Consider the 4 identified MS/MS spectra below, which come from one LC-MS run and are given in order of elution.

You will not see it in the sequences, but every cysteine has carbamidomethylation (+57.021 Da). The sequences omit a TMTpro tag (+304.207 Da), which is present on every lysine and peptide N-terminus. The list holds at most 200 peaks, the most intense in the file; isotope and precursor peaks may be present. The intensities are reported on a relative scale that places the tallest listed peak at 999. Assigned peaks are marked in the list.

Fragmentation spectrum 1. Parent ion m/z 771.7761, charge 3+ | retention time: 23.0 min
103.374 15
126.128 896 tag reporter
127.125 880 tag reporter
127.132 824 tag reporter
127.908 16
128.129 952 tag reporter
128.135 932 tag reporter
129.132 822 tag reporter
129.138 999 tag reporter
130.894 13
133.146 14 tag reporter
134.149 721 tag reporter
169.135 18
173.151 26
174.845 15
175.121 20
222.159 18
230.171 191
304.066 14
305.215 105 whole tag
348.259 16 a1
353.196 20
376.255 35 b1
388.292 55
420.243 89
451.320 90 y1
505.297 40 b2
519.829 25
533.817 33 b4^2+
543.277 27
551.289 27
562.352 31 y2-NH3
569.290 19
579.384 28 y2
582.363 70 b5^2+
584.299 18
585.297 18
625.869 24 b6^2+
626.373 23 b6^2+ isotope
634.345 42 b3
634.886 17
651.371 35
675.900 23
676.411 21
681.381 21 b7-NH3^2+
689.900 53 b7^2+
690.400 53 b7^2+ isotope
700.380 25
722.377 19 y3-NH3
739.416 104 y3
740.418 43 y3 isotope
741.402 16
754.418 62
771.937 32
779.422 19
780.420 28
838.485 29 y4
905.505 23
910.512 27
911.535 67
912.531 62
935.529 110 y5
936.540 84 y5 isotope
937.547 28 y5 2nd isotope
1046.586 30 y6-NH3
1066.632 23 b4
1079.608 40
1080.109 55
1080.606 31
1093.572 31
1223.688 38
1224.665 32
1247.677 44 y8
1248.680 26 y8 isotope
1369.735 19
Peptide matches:
  AEEKPSQPVCQK (prob. 0.99)

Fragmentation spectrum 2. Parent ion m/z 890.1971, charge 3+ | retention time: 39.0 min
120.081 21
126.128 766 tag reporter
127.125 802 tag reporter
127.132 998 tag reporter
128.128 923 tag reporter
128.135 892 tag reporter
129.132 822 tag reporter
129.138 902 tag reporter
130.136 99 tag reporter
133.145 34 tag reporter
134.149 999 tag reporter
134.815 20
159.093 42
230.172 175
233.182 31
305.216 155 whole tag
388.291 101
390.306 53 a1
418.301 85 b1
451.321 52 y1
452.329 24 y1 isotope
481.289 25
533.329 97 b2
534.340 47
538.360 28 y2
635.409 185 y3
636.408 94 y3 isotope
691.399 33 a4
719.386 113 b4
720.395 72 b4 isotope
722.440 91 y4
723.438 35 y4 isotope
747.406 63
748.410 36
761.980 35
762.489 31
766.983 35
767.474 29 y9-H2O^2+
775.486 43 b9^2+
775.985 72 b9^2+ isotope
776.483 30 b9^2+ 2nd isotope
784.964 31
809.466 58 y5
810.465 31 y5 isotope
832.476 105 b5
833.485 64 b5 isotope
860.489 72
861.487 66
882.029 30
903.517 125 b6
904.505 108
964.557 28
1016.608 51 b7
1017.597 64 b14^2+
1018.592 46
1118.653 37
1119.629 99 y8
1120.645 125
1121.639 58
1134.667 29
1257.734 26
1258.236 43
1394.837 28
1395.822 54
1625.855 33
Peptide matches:
  LDGELAITKPNVSSPSK (prob. 0.99)

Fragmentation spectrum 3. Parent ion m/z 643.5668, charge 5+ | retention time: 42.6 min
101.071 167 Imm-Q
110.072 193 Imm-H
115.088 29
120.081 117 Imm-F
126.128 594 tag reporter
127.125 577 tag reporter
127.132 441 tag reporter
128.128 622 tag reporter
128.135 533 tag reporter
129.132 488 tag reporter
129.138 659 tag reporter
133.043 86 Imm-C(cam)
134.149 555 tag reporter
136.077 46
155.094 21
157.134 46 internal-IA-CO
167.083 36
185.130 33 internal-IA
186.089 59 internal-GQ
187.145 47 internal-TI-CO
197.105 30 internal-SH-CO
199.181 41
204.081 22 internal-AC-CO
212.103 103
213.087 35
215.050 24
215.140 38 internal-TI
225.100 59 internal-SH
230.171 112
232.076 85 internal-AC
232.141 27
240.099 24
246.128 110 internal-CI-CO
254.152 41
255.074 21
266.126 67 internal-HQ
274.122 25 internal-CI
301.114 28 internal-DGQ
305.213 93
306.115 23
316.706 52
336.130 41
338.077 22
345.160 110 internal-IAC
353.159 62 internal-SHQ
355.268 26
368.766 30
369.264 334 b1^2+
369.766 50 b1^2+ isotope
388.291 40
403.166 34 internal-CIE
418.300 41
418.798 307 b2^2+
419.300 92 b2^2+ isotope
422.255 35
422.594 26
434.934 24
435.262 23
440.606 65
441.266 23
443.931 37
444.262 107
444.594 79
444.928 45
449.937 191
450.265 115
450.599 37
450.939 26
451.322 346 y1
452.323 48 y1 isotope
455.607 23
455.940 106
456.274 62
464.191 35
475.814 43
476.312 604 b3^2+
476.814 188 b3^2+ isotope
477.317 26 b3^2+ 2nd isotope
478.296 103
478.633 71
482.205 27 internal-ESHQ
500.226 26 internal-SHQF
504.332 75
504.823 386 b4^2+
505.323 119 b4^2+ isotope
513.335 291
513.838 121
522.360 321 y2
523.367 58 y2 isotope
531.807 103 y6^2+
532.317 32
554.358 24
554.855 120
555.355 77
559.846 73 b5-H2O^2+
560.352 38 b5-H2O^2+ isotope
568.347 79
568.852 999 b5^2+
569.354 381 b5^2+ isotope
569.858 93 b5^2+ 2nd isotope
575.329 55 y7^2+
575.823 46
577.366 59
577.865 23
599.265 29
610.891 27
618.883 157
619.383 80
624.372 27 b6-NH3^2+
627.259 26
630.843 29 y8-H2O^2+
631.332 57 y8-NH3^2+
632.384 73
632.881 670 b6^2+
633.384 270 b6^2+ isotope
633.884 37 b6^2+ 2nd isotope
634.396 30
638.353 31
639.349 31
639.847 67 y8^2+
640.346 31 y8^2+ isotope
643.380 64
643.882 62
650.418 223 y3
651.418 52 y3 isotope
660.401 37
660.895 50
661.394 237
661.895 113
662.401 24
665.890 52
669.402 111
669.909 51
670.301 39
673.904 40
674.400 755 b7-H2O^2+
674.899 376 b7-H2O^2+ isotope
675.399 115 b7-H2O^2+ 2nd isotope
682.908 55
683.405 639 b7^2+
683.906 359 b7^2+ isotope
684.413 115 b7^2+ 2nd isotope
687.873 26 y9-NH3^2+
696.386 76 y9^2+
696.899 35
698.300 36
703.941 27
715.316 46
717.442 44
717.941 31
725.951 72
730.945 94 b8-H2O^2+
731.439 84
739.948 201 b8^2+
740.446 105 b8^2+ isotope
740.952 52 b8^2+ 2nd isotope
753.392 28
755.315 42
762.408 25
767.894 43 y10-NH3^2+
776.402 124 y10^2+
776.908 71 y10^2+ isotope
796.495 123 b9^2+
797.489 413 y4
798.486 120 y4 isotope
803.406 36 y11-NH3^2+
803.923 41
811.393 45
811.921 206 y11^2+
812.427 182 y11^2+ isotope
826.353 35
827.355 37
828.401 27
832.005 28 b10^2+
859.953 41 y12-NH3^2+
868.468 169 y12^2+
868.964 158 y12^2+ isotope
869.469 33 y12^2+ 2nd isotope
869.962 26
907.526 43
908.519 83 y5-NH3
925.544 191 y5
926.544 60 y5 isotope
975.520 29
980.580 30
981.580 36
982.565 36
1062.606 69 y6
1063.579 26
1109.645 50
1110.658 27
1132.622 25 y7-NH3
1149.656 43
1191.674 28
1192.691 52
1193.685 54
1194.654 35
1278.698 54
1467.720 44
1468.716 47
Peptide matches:
  KVDGQQTIIACIESHQFQAK (prob. 0.99)

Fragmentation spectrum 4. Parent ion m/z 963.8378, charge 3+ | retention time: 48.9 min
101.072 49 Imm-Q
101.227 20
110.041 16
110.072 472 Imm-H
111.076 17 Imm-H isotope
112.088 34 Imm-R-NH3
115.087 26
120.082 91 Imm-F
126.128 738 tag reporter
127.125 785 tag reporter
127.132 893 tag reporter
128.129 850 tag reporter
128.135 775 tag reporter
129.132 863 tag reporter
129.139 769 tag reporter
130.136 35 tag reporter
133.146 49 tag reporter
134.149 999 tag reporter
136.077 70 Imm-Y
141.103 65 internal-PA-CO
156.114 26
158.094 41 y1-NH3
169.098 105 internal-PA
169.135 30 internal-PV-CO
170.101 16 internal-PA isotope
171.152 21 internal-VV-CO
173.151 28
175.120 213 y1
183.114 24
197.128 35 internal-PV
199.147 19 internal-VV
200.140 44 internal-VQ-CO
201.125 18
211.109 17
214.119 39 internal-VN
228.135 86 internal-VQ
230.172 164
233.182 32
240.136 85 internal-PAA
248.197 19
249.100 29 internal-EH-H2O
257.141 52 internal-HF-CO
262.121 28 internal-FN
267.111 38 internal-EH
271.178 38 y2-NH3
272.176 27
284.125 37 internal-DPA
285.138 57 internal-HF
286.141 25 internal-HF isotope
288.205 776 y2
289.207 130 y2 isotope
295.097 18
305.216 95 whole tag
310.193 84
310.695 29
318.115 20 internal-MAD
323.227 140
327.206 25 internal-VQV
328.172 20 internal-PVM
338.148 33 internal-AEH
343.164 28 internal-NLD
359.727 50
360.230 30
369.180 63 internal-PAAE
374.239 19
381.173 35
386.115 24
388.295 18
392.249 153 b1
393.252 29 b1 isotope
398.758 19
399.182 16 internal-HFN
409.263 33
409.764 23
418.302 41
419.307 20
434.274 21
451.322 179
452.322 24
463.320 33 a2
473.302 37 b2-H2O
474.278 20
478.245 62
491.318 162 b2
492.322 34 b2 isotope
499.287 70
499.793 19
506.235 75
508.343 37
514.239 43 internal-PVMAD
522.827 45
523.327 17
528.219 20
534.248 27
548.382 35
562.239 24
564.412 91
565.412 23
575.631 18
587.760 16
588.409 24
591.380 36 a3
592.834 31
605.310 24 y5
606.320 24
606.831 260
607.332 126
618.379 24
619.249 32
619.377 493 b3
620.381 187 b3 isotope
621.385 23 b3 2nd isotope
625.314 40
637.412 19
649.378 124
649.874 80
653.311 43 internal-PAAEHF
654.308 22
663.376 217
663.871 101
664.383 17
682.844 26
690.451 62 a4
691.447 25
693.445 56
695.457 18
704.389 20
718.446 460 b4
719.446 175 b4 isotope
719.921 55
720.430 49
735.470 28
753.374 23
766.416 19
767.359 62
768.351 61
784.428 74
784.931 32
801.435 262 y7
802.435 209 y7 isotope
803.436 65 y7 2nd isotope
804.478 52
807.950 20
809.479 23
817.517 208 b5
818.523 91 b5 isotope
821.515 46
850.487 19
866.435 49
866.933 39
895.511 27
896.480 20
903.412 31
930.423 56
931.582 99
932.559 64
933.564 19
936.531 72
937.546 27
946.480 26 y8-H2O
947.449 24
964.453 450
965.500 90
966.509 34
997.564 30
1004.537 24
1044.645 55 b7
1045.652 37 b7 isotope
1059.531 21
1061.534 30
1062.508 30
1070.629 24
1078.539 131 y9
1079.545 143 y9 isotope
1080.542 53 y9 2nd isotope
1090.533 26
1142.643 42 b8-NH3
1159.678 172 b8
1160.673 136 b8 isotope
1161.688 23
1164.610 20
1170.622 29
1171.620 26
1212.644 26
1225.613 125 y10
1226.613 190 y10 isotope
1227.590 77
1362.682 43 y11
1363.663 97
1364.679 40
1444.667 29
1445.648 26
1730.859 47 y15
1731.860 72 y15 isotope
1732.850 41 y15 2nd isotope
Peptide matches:
  SVQVVNLDPAAEHFNYPVMADIR (prob. 0.99)

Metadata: The sample was obtained from Mus musculus. Protease for the digest: trypsin. The instrument in this experiment was Orbitrap Fusion Lumos.